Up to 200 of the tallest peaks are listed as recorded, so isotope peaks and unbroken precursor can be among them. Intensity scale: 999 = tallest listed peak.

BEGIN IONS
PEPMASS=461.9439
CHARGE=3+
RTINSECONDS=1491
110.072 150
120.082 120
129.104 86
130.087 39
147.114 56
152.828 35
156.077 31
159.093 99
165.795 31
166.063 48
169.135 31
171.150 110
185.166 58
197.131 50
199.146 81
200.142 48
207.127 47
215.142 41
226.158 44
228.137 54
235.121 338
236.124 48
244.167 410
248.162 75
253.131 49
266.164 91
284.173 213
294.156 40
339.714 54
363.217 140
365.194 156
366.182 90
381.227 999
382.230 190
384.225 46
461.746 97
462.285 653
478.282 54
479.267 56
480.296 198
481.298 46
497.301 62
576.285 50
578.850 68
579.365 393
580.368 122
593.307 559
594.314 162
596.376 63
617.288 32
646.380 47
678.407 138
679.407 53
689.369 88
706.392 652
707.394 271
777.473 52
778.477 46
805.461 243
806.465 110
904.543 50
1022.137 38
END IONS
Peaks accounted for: 110.072 H immonium; 129.104 y1-H2O; 130.087 y1-NH3; 147.114 y1; 169.135 VP-CO internal; 171.150 VV-CO internal; 197.131 VP internal; 199.146 VV internal; 200.142 a2; 207.127 PH-CO internal; 228.137 b2; 235.121 PH internal; 236.124 PH internal isotope; 266.164 y2-H2O; 284.173 y2; 363.217 y3-H2O; 365.194 b3; 366.182 HLD internal; 381.227 y3; 382.230 y3 isotope; 462.285 y4-H2O; 478.282 b4; 479.267 LHLD internal; 480.296 y4; 481.298 y4 isotope; 576.285 b5-NH3; 578.850 y10++; 579.365 y5; 580.368 y5 isotope; 593.307 b5; 594.314 b5 isotope; 689.369 b6-NH3; 706.392 b6; 707.394 b6 isotope; 805.461 b7; 806.465 b7 isotope
First choice: NLHLDLVVVPHK, near certain, 99%
Chemical formula: C64H106N18O16; Monoisotopic mass: 1382.8034 Da; Explained intensity: 78%; Cleavages seen: 10 of 11; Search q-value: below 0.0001; Measured neutral mass: 1382.810 Da; Order not fixed by the main ion series: N1-L2

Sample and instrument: Mid-exponential cells pelleted, sonicated, reduced (DTT), urea-denatured, acrylamide-alkylated, protein aggregation capture on magnetic beads, on-bead trypsin digestion, C8 cleanup; label-free nLC-MS/MS on Orbitrap Exploris 480. The sample: material: cells; genotype: wild type; treatment: electron donor: ethanol; dose: 20 mM; medium: sulfate basal medium with cobalt and vitamin B12; time: mid-exponential phase. Proteolytic enzyme: trypsin. Fragmentation by HCD; spectra measured on Orbitrap Exploris 480.